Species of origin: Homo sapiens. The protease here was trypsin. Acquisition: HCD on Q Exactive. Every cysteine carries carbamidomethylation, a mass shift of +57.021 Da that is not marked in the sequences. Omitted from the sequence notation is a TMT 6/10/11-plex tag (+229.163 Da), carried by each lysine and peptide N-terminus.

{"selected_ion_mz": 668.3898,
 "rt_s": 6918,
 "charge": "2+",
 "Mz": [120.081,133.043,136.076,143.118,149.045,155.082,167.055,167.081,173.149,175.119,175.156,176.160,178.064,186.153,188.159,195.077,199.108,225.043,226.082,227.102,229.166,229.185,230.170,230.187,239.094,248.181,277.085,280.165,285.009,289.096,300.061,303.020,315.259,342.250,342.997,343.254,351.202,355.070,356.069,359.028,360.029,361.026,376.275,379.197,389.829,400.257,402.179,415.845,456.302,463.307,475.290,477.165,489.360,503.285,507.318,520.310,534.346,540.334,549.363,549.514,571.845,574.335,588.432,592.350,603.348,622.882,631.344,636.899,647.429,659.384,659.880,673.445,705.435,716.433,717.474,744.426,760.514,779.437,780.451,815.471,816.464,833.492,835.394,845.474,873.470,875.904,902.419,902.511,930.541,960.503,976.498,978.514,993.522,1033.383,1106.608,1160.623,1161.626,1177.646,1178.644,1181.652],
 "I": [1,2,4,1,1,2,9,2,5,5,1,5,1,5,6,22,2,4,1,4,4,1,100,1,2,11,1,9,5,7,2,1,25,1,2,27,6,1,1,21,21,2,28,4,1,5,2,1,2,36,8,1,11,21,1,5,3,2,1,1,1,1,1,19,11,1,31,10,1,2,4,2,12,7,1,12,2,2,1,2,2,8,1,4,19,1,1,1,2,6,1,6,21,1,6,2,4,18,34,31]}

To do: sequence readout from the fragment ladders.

With m/z 668.3898 and charge 2+, the precursor has a neutral mass of 1334.765 Da.

y ions in order from the C-terminus, measured from water plus a proton (19.018):
y1 376.275: +357.257 = K(+229.16)
y2 463.307: +87.032 = S
y3 592.350: +129.043 = E
y4 705.435: +113.085 = L/I
y5 833.492: +128.057 = Q
y6 993.522: +160.030 = C(+57.02)
Step from the final y ion to the whole peptide (MH+): 342.25 = L/I with the terminal +229.16

b series, N-terminal end first, starting from the mass of a proton (1.007):
b1 343.254: +342.247 = L/I with the terminal +229.16
b2 503.285: +160.031 = C(+57.02)
b3 631.344: +128.059 = Q
b4 744.426: +113.082 = L/I
b5 873.470: +129.044 = E
b6 960.503: +87.033 = S
Step from the last b ion to MH+ less water: 357.26 = K(+229.16)

The matched peptide is LCQIESK, calculated mass 1334.763 Da. Caveat: nothing in these steps tells L from I.

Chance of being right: 99%
Peak identities: y1 at 376.28, y2 at 463.31, y3 at 592.35, y4 at 705.44, y5 at 833.49, y6 at 993.52, b1 at 343.25, b2 at 503.29, b3 at 631.34, b4 at 744.43, b5 at 873.47, b6 at 960.50, y3-H2O at 574.34, y5-NH3 at 816.46, y6-NH3 at 976.50, a1 at 315.26, a2 at 475.29, a3 at 603.35, a4 at 716.43, a5 at 845.47, precursor-H2O++ at 659.38, precursor-NH3++ at 659.88, internal CQI at 402.18, imm(C(cam)) at 133.04, whole tag at 230.17